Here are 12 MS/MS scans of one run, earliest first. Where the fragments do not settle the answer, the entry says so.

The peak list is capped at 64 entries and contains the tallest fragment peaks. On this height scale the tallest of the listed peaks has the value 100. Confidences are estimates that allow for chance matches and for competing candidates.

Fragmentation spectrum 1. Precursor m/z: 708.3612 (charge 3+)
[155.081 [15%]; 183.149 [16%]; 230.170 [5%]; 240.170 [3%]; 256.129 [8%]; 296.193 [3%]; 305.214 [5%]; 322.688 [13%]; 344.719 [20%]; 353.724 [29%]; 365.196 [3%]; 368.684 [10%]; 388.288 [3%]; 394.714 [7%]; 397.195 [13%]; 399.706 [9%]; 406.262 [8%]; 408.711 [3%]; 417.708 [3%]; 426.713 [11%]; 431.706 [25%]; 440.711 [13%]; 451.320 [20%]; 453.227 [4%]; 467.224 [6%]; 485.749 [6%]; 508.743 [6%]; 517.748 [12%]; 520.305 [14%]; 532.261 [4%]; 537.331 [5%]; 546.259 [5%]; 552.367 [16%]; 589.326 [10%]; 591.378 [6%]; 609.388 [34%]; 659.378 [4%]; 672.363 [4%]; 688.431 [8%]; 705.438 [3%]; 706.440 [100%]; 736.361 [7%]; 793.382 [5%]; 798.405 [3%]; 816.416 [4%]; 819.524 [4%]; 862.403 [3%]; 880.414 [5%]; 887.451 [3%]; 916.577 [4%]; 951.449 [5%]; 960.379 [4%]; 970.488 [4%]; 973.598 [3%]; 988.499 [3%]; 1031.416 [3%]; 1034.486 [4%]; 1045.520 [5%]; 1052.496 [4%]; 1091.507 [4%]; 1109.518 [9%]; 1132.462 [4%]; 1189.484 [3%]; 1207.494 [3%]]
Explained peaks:
451.32  y1 +K(tmtpro)
552.37  y2 +T
609.39  y3 +G
706.44  y4 +P
353.72  y4^2
819.52  y5 +L
916.58  y6 +P
973.60  y7 +G
406.26  b1 +(tmtpro)-T
520.31  b2 +N
1207.49  b9
591.38  y3-H2O
296.19  y3-H2O^2
688.43  y4-H2O
344.72  y4-H2O^2
589.33  b3-H3PO4
736.36  b4-H3PO4
793.38  b5-H3PO4
880.41  b6-H3PO4
960.38  b6-H2O
951.45  b7-H3PO4
1031.42  b7-H2O
1052.50  b8-H3PO4
1132.46  b8-H2O
1109.52  b9-H3PO4
1189.48  b9-H2O
155.08  int. GP
256.13  int. TGP
305.21  cleaved tag
Peptide: (tmtpro)-TNS(ph)M(ox)GSATGPLPGTK(tmtpro) (prob. 0.99)
Intensity explained: 61% | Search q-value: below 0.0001

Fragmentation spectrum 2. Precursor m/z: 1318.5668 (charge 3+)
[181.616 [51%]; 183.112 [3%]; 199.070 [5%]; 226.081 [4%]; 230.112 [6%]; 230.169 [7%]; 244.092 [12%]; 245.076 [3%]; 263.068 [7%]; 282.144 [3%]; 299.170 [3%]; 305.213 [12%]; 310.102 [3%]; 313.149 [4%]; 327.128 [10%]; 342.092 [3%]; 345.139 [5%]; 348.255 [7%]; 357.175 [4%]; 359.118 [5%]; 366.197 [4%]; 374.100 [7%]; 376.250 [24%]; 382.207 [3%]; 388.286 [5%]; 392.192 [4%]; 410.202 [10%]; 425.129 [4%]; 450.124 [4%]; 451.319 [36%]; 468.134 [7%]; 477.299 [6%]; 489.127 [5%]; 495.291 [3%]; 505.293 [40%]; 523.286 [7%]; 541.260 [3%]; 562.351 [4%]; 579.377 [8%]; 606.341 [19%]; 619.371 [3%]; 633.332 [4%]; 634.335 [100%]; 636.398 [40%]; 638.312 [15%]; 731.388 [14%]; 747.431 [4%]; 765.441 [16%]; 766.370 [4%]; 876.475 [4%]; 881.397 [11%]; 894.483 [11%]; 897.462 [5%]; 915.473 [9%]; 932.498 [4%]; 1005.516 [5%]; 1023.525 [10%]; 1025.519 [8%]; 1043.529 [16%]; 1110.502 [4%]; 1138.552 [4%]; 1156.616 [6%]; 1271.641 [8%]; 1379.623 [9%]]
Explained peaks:
451.32  y1 +K(tmtpro)
579.38  y2 +Q
636.40  y3 +G
765.44  y4 +E
894.48  y5 +E
1023.53  y6 +E
1138.55  y7 +D
376.25  b1 +(tmtpro)-A
505.29  b2 +E
634.34  b3 +E
731.39  b4 +P
915.47  b6 +PS
1043.53  b7 +Q
1156.62  b8 +L
1271.64  b9 +D
562.35  y2-NH3
619.37  y3-NH3
747.43  y4-H2O
876.48  y5-H2O
1005.52  y6-H2O
1379.62  y10-H3PO4
897.46  b6-H2O
1025.52  b7-H2O
348.26  a1
477.30  a2
606.34  a3
230.11  int. TQ
244.09  int. DQ
245.08  int. DE
263.07  int. DM(ox)
282.14  int. PPS
313.15  int. PSQ
327.13  int. QDT-H2O
345.14  int. QDT
357.18  int. QLD
359.12  int. DQD
410.20  int. PPSQ
523.29  int. PPSQL
541.26  int. PSQLD
638.31  int. PPSQLD
305.21  cleaved tag
Peptide: (tmtpro)-AEEPPSQLDQDTQVQDM(ox)DEGS(ph)DDEEEGQK(tmtpro) (prob. 0.90); alternatively (tmtpro)-AEEPPSQLDQDT(ph)QVQDM(ox)DEGSDDEEEGQK(tmtpro) (prob. 0.05)
These differ only in where the modification sits.
Intensity explained: 77%

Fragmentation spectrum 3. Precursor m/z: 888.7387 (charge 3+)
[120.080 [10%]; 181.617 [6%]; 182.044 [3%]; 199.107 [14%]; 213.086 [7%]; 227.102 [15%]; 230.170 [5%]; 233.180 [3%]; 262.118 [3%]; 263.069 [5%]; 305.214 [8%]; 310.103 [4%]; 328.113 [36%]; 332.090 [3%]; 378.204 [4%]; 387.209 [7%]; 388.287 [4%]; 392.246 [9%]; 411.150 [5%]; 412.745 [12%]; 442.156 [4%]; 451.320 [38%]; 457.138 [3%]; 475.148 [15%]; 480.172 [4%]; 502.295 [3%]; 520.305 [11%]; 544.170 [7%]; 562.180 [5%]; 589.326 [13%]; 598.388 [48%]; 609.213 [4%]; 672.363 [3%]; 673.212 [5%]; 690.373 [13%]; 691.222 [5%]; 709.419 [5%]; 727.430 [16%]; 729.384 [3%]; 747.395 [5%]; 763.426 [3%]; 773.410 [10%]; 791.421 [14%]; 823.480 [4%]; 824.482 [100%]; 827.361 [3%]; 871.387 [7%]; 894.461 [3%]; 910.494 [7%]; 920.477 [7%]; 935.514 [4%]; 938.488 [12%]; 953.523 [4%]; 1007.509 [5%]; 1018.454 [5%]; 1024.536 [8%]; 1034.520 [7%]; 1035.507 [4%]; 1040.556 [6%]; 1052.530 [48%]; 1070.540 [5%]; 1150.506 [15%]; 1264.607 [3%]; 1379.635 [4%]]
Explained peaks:
451.32  y1 +K(tmtpro)
598.39  y2 +F
727.43  y3 +E
824.48  y4 +P
412.75  y4^2
953.52  y5 +E
1040.56  y6 +S
392.25  b1 +(tmtpro)-S
520.31  b2 +Q
1150.51  b7
709.42  y3-H2O
935.51  y5-H2O
502.30  b2-H2O
589.33  b3-H3PO4
690.37  b4-H3PO4
791.42  b5-H3PO4
871.39  b5-H2O
938.49  b6-H3PO4
1018.45  b6-H2O
1052.53  b7-H3PO4
1264.61  b9-H3PO4
1379.64  b10-H3PO4
199.11  int. EP-CO
213.09  int. PD
227.10  int. EP
262.12  int. FN
263.07  int. DM(ox)
328.11  int. PDD
442.16  int. NPDD
475.15  int. PDDM(ox)
562.18  int. PDDM(ox)S
691.22  int. PDDM(ox)SE
120.08  imm F
305.21  cleaved tag
Peptide: (tmtpro)-SQS(ph)TTFNPDDM(ox)SEPEFK(tmtpro) (prob. 0.85); alternatively (tmtpro)-SQST(ph)TFNPDDM(ox)SEPEFK(tmtpro) (prob. 0.10)
These differ only in where the modification sits.
Intensity explained: 78%

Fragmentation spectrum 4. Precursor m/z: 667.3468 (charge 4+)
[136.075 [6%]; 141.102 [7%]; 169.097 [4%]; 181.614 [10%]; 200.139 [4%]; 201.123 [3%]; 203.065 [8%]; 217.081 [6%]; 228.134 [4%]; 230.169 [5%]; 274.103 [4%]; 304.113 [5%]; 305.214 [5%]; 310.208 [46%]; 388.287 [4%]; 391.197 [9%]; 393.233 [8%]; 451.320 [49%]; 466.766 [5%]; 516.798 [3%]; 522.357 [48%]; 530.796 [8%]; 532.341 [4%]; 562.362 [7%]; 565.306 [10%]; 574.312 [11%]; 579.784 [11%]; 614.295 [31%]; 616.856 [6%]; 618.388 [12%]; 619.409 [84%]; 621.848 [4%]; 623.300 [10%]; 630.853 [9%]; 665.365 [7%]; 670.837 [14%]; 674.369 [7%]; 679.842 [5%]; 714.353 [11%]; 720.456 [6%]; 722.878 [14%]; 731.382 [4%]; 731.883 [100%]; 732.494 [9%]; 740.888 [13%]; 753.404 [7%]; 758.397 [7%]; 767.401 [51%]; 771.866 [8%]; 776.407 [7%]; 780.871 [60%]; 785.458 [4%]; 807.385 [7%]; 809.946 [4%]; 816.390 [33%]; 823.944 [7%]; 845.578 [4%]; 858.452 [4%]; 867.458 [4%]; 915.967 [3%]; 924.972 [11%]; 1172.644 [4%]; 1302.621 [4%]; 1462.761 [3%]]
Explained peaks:
451.32  y1 +K(tmtpro)
522.36  y2 +A
619.41  y3 +P
310.21  y3^2
720.46  y4 +T
562.36  b2 +(tmtpro)-TR
579.78  b7^2
623.30  b8^2 +S
679.84  b9^2 +L
780.87  b11^2 +SD
816.39  b12^2 +A
785.46  b5-H3PO4
393.23  b5-H3PO4^2
466.77  b6-H3PO4^2
530.80  b7-H3PO4^2
574.31  b8-H3PO4^2
614.30  b8-H2O^2
630.85  b9-H3PO4^2
670.84  b9-H2O^2
674.37  b10-H3PO4^2
714.35  b10-H2O^2
1462.76  b11-H3PO4
731.88  b11-H3PO4^2
771.87  b11-H2O^2
767.40  b12-H3PO4^2
807.39  b12-H2O^2
823.94  b13-H3PO4^2
867.46  b14-H3PO4^2
924.97  b15-H3PO4^2
141.10  int. PA-CO
169.10  int. PA
201.12  int. SL
203.07  int. SD
217.08  int. DT
274.10  int. SDA
304.11  int. SDT
305.21  cleaved tag
Peptide: (tmtpro)-TRPGS(ph)FQSLSDALSDTPAK(tmtpro) (prob. 0.98)
Intensity explained: 80% | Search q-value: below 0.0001

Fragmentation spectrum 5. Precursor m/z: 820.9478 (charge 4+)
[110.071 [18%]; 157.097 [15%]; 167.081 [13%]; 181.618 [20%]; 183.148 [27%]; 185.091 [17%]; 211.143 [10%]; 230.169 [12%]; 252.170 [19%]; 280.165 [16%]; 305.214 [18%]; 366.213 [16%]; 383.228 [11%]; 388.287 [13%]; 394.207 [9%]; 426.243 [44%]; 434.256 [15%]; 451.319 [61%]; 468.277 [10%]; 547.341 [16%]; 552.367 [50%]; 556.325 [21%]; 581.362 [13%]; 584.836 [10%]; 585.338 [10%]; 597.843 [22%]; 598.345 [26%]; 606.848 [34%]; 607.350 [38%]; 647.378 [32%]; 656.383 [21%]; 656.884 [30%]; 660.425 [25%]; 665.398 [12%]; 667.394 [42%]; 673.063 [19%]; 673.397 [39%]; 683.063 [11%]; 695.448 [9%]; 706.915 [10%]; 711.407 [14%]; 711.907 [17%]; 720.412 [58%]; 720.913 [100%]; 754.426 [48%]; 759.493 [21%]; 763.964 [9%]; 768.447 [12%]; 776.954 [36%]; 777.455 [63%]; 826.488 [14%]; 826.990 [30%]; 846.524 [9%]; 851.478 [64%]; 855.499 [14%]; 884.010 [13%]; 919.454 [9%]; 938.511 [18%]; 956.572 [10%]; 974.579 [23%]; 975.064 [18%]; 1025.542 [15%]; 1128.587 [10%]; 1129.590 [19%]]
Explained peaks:
451.32  y1 +K(tmtpro)
552.37  y2 +T
667.39  y3 +D
754.43  y4 +S
851.48  y5 +P
426.24  y5^2
938.51  y6 +S
1025.54  y7 +S
434.26  b1 +(tmtpro)-E
547.34  b2 +L
660.43  b3 +L
759.49  b4 +V
846.52  b5 +S
974.58  b6 +Q
556.33  b7^2 +H
606.85  b8^2 +T
656.38  b9^2 +V
720.41  b10^2 +Q
776.95  b11^2 +L
826.49  b12^2 +V
956.57  b6-H2O
597.84  b8-H2O^2
647.38  b9-H2O^2
711.41  b10-H2O^2
768.45  b11-NH3^2
157.10  int. VG
167.08  int. SP-H2O
183.15  int. PL-CO
185.09  int. SP
211.14  int. PL
110.07  imm H
305.21  cleaved tag
598.35  b8-H2O^2+i
607.35  b8^2+i
656.88  b9^2+i
711.91  b10-H2O^2+i
720.91  b10^2+i
777.46  b11^2+i
Peptide: (tmtpro)-ELLVSQHTVQLVGGLS(ph)PLSSPSDTK(tmtpro) (prob. 0.98)
Intensity explained: 75% | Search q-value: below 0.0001

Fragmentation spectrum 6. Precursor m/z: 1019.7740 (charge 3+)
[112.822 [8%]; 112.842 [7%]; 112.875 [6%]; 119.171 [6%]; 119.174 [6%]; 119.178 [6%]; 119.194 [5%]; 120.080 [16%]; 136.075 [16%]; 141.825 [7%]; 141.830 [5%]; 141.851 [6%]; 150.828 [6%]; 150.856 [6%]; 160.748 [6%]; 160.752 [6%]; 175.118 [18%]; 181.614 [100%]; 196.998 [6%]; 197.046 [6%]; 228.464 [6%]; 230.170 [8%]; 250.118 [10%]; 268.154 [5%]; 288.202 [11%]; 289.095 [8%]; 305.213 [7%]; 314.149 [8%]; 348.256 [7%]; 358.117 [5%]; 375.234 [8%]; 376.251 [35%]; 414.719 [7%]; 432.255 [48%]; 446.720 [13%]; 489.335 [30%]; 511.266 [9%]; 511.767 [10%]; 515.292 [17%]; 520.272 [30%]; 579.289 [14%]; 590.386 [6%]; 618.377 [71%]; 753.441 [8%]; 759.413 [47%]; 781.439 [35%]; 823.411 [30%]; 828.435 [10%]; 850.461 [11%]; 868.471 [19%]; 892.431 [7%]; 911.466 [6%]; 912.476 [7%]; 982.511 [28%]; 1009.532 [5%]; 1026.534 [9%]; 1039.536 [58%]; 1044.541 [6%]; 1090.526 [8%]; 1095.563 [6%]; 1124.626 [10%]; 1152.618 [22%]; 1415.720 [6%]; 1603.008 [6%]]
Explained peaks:
175.12  y1 +R
288.20  y2 +L
375.23  y3 +S
432.26  y4 +G
579.29  y5 +M(ox)
823.41  y7 +PF
376.25  b1 +(tmtpro)-A
489.34  b2 +L
618.38  b3 +E
781.44  b4 +Y
868.47  b5 +S
982.51  b6 +N
1039.54  b7 +G
1152.62  b8 +I
515.29  y5-CH4SO
759.41  y7-CH4SO
892.43  y8-H3PO4
446.72  y8-H3PO4^2
1090.53  y10-H3PO4
850.46  b5-H2O
348.26  a1
590.39  a3
753.44  a4
1124.63  a8
289.10  int. C(cam)Q
120.08  imm F
136.08  imm Y
305.21  cleaved tag
Peptide: (tmtpro)-ALEYSNGIFDC(cam)QS(ph)PTS(ph)PFM(ox)GSLR (prob. 0.90); alternatively (tmtpro)-ALEYSNGIFDC(cam)QSPT(ph)S(ph)PFM(ox)GSLR (prob. 0.05)
These differ only in where the modification sits.
Intensity explained: 63%

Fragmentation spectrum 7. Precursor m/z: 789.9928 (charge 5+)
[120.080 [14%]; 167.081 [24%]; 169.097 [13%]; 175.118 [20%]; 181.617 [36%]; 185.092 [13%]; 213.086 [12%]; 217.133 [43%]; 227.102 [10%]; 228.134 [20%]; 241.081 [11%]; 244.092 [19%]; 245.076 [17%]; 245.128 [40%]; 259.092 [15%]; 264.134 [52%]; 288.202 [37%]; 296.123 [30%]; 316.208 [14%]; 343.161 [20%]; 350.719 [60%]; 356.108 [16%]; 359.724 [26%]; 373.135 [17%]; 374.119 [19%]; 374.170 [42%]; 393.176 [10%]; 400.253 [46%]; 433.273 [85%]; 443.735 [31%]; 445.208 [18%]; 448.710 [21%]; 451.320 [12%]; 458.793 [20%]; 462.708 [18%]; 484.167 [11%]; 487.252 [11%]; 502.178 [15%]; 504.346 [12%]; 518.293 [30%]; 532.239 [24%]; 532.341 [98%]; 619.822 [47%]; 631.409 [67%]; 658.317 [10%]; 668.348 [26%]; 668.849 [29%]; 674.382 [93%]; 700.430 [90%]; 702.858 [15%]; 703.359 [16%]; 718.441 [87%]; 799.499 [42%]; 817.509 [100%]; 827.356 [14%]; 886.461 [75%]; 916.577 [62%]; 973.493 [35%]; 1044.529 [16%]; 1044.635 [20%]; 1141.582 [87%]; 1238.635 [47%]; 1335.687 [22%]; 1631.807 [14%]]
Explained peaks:
175.12  y1 +R
288.20  y2 +I
518.29  y4 +TE
674.38  y6 +GV
886.46  y8 +PD
443.74  y8^2
973.49  y9 +S
487.25  y9^2
1044.53  y10 +A
1141.58  y11 +P
1238.64  y12 +P
619.82  y12^2
1335.69  y13 +P
668.35  y13^2
433.27  b1 +(tmtpro)-Q
532.34  b2 +V
631.41  b3 +V
718.44  b4 +S
817.51  b5 +V
916.58  b6 +V
1044.64  b7 +Q
702.86  y14-H3PO4^2
700.43  b4-H2O
799.50  b5-H2O
504.35  a2
167.08  int. SP-H2O
169.10  int. PA
185.09  int. SP
213.09  int. PD
217.13  int. PF-CO
227.10  int. PE
228.13  int. VQ
241.08  int. EE-H2O
244.09  int. QD
245.08  int. DE
245.13  int. PF
259.09  int. EE
343.16  int. VQD
356.11  int. DEE-H2O
373.14  int. QDE
374.12  int. DEE
374.17  int. PFE
445.21  int. PFEA
502.18  int. QDEE
532.24  int. PFEAS
120.08  imm F
668.85  y13^2+i
703.36  y14-H3PO4^2+i
Peptide: (tmtpro)-QVVSVVQDEEVGLPFEASPES(ph)PPPASPDGVTEIR (prob. 0.80); alternatively (tmtpro)-QVVSVVQDEEVGLPFEAS(ph)PESPPPASPDGVTEIR (prob. 0.15)
These differ only in where the modification sits.

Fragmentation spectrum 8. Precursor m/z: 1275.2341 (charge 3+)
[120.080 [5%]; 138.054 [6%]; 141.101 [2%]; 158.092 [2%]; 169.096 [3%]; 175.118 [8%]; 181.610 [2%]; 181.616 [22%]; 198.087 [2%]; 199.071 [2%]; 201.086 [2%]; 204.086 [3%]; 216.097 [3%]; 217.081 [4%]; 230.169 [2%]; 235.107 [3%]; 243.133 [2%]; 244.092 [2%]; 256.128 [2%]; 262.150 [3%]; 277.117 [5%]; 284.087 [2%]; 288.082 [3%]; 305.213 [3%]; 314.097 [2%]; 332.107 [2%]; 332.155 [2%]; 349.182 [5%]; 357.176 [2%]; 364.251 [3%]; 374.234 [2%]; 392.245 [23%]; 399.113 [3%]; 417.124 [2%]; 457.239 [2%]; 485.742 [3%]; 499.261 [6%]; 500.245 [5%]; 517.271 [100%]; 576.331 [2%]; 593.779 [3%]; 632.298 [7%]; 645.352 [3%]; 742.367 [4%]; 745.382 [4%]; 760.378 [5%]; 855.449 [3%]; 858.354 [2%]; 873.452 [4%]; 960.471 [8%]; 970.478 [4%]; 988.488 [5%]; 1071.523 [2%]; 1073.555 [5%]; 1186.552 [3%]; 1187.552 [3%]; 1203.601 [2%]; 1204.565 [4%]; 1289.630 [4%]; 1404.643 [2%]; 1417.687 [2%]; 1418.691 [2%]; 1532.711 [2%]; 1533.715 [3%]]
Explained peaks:
175.12  y1 +R
262.15  y2 +S
349.18  y3 +S
517.27  y5 +PA
632.30  y6 +D
745.38  y7 +L
960.47  y9 +SQ
1073.56  y10 +L
1289.63  y12 +SE
1417.69  y13 +Q
1532.71  y14 +D
392.25  b1 +(tmtpro)-S
576.33  b3 +PS
858.35  b5 +S(ph)D
158.09  y1-NH3
332.16  y3-NH3
499.26  y5-H2O
500.25  y5-NH3
645.35  b4-H3PO4
760.38  b5-H3PO4
988.49  b7-H3PO4
1204.57  b9-H3PO4
1404.64  b11-H3PO4
364.25  a1
141.10  int. PA-CO
169.10  int. PA
198.09  int. QS-H2O
199.07  int. DT-H2O
201.09  int. AE
216.10  int. QS
217.08  int. DT
243.13  int. EL
244.09  int. DQ
256.13  int. PAS
277.12  int. FE
288.08  int. GDD
314.10  int. DTD-H2O
332.11  int. DTD
357.18  int. LDQ
417.12  int. EGDD
120.08  imm F
305.21  cleaved tag
1418.69  y13+i
1533.72  y14+i
Peptide: (tmtpro)-SPSS(ph)DLDTDAEGDDFELLDQSELSQLDPASSR (prob. 0.95)
Intensity explained: 77% | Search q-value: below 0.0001

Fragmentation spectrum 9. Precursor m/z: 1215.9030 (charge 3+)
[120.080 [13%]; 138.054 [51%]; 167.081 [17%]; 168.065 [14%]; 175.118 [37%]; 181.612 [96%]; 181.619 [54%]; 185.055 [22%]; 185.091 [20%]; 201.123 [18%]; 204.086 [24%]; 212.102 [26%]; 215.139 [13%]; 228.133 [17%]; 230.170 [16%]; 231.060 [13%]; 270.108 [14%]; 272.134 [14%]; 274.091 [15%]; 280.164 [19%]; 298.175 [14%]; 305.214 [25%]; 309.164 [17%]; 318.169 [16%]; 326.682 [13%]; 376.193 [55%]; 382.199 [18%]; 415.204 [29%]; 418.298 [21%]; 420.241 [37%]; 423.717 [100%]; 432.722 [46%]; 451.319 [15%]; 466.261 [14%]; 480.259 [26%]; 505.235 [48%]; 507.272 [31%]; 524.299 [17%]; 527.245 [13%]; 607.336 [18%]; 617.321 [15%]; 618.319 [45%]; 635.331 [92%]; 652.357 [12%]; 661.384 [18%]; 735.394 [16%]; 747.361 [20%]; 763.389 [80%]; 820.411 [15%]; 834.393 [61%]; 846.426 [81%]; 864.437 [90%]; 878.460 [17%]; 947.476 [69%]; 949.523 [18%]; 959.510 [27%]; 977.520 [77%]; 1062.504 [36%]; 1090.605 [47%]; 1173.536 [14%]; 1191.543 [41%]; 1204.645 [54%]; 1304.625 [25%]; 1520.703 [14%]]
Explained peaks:
175.12  y1 +R
376.19  y3 +SN
505.24  y4 +E
618.32  y5 +I
747.36  y6 +E
834.39  y7 +S
947.48  y8 +I
1062.50  y9 +D
1191.54  y10 +E
1304.63  y11 +I
1520.70  y13 +SE
420.24  b1 +(tmtpro)-D
507.27  b2 +S
635.33  b3 +Q
763.39  b4 +Q
864.44  b5 +T
977.52  b6 +L
1090.61  b7 +I
1204.65  b8 +N
272.13  y2-NH3
1173.54  y10-H2O
617.32  b3-H2O
846.43  b5-H2O
959.51  b6-H2O
607.34  a3
735.39  a4
949.52  a6
201.12  int. IS
215.14  int. TL
228.13  int. IN
305.21  cleaved tag
Peptide: (tmtpro)-DSQQTLINIPS(ph)LNDSDSEIEDISEIESNR (prob. 0.50); alternatively (tmtpro)-DSQQTLINIPSLNDS(ph)DSEIEDISEIESNR (prob. 0.45)
These differ only in where the modification sits.

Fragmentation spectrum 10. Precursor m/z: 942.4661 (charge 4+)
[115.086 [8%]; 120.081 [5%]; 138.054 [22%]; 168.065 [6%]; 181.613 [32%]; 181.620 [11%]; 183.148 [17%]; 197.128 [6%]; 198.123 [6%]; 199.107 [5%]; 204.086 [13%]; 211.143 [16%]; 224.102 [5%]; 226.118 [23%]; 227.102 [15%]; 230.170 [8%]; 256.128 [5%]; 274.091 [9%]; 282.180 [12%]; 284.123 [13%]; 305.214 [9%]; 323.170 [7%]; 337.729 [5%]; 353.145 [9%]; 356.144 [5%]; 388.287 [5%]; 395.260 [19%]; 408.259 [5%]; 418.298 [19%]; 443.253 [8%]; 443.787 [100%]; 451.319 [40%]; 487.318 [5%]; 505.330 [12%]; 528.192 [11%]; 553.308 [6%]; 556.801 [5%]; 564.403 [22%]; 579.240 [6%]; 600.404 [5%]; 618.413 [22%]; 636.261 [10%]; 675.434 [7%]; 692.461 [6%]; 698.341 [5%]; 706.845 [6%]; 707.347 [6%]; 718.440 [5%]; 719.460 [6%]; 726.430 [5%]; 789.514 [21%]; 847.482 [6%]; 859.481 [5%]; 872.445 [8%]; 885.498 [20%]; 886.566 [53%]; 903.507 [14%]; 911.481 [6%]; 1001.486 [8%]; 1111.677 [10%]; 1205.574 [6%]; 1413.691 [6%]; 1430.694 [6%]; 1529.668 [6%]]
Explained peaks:
451.32  y1 +K(tmtpro)
564.40  y2 +L
692.46  y3 +Q
789.51  y4 +P
395.26  y4^2
886.57  y5 +P
443.79  y5^2
1111.68  y7 +PQ
418.30  b1 +(tmtpro)-L
505.33  b2 +S
618.41  b3 +L
719.46  b4 +T
1001.49  b6 +S(ph)D
675.43  y3-NH3
487.32  b2-H2O
600.40  b3-H2O
903.51  b6-H3PO4
1430.69  b11-H3PO4
183.15  int. PL-CO
198.12  int. PQ-CO
199.11  int. PE-CO
211.14  int. PL
226.12  int. PQ
227.10  int. PE
282.18  int. PLA
284.12  int. GPE
323.17  int. PQP
356.14  int. PEE
528.19  int. PEEGD
305.21  cleaved tag
Peptide: (tmtpro)-LSLTS(ph)DPEEGDPLALGPES(ph)PGEPQPPQLK(tmtpro) (prob. 0.85)
Intensity explained: 65% | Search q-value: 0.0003

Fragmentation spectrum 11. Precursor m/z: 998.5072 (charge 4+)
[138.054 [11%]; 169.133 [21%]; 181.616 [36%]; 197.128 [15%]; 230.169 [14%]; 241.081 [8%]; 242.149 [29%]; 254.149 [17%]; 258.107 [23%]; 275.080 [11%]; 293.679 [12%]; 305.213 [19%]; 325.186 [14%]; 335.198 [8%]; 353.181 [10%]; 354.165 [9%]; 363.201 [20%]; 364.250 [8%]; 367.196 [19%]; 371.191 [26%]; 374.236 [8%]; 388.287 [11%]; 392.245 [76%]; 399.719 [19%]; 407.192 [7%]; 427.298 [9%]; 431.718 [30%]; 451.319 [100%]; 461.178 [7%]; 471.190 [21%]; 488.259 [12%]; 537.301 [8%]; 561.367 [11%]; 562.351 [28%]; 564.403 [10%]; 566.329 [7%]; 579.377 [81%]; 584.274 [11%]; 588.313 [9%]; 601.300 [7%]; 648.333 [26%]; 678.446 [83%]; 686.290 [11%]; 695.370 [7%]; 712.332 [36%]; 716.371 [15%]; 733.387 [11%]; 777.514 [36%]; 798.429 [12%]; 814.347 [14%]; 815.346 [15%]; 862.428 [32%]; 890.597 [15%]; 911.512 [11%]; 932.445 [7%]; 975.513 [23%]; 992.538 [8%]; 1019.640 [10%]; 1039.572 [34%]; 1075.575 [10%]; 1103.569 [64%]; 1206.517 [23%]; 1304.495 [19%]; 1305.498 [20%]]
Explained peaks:
451.32  y1 +K(tmtpro)
579.38  y2 +Q
678.45  y3 +V
777.51  y4 +V
890.60  y5 +L
1019.64  y6 +E
392.25  b1 +(tmtpro)-S
733.39  b4 +PPM(ox)
862.43  b5 +E
975.51  b6 +L
1103.57  b7 +Q
561.37  y2-H2O
562.35  y2-NH3
798.43  b5-CH4SO
911.51  b6-CH4SO
1039.57  b7-CH4SO
364.25  a1
1075.58  a7
169.13  int. PV-CO
197.13  int. PV
242.15  int. LQ
254.15  int. PVG
258.11  int. QE
275.08  int. C(cam)N
325.19  int. PVGA
353.18  int. ELQ-H2O
371.19  int. ELQ
461.18  int. PPVS(ph)
471.19  int. PPM(ox)E
566.33  int. PVGALQ
584.27  int. PPM(ox)EL
686.29  int. PPVS(ph)PQ
712.33  int. PPM(ox)ELQ
305.21  cleaved tag
Peptide: (tmtpro)-SPPM(ox)ELQPPVS(ph)PQQSEC(cam)NPVGALQELVVQK(tmtpro) (prob. 0.80); alternatively (tmtpro)-SPPM(ox)ELQPPVSPQQS(ph)EC(cam)NPVGALQELVVQK(tmtpro) (prob. 0.10)
These differ only in where the modification sits.

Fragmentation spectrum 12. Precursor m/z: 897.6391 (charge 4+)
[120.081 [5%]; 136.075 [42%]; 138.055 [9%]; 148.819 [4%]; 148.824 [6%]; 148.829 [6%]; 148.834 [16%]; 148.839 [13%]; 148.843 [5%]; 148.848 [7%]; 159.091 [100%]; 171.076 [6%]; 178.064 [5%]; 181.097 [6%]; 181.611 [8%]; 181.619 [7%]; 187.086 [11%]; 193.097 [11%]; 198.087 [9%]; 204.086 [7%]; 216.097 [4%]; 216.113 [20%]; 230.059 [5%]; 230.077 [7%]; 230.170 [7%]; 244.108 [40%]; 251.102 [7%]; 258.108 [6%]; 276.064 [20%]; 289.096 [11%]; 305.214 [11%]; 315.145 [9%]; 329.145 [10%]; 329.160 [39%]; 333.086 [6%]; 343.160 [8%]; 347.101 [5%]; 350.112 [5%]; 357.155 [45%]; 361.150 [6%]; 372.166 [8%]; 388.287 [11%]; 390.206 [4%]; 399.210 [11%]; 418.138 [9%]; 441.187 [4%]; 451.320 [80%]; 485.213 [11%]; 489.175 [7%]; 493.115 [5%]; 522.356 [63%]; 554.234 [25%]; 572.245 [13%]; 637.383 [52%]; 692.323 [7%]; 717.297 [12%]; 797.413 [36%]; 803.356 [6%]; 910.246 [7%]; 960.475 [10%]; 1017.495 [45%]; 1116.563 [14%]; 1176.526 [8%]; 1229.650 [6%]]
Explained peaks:
451.32  y1 +K(tmtpro)
522.36  y2 +A
637.38  y3 +D
797.41  y4 +C(cam)
399.21  y4^2
960.48  y5 +Y
1017.50  y6 +G
1116.56  y7 +V
1229.65  y8 +I
171.08  b2 +(ac)-AG
357.16  b3 +W
485.21  b4 +Q
572.25  b5 +S
1176.53  b10
390.21  y4-H2O^2
554.23  b5-H2O
717.30  b6-H2O
329.16  a3
198.09  int. QS-H2O
216.10  int. QS
216.11  int. GW-CO
230.08  int. DN
244.11  int. GW
251.10  int. SY
258.11  int. QE
276.06  int. C(cam)D
289.10  int. C(cam)Q
315.15  int. WQ
329.15  int. VDN
333.09  int. C(cam)DG
343.16  int. DNL
347.10  int. C(cam)DA
372.17  int. GWQ
418.14  int. C(cam)QE
489.18  int. C(cam)QEA
493.12  int. C(cam)DGC(cam)
136.08  imm Y
159.09  imm W
305.21  cleaved tag
Peptide: (ac)-AGWQSYVDNLMC(cam)DGC(cam)C(cam)QEAAIVGYC(cam)DAK(tmtpro) (prob. 0.90)
Intensity explained: 82% | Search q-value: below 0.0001

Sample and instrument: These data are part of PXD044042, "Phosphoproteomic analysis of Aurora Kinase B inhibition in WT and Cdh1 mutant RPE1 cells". This one is from Homo sapiens. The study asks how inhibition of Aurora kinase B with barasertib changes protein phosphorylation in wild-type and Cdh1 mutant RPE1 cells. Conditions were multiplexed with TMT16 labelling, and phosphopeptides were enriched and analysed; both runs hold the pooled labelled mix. The protein sample was treated with trypsin for digestion. For these measurements the instrument was Orbitrap Eclipse and fragmentation was done by HCD.